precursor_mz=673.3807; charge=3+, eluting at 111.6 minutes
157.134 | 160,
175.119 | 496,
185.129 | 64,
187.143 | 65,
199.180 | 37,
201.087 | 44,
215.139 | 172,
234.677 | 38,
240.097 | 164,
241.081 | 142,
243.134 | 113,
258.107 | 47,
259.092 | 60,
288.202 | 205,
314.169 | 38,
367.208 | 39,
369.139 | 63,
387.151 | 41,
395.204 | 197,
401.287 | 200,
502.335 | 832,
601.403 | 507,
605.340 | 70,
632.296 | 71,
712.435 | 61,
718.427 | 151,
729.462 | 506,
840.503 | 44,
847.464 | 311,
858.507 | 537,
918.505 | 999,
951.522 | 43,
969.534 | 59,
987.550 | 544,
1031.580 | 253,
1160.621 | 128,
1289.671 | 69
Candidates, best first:
#1 GSIHPLLEAIEEQVTLLR [0.99]
Error: -0.3 ppm; Matched intensity: 98%; Bonds covered: 13 of 17; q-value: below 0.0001; From protein: Heat-inducible transcription repressor HrcA (hrcA, A0AAJ5VDX5)
Fragment assignments: 918.505 = b9 | 502.335 = y4 | 987.550 = y8 | 858.507 = y7 | 601.403 = y5 | 729.462 = y6 | 175.119 = y1 | 847.464 = b8 | 1031.580 = b10 | 288.202 = y2 | 401.287 = y3 | 395.204 = b4 | 215.139 = internal TL | 240.097 = internal EQ-H2O | 157.134 = internal AI-CO | 718.427 = b7 | 241.081 = internal EE-H2O | 1160.621 = b11 | 243.134 = internal LE | 605.340 = b6 | 1289.671 = b12 | 187.143 = internal TL-CO | 185.129 = internal AI | 369.139 = internal EEQ-H2O | 712.435 = y6-NH3 | 259.092 = internal EE | 969.534 = y8-H2O | 258.107 = internal EQ | 840.503 = y7-H2O | 201.087 = internal EA | 387.151 = internal EEQ | 367.208 = a4 | 314.169 = internal LEA

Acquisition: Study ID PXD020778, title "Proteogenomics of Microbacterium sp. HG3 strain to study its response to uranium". The sample originates from Microbacterium sp. Proteins were separated by SDS-PAGE, gel bands were excised and digested with trypsin, and peptides were analysed by nanoLC-MS/MS with a 180-min gradient on a Q Exactive HF. Experimental condition: strain: HG3. Digest: trypsin. Run on Q Exactive HF.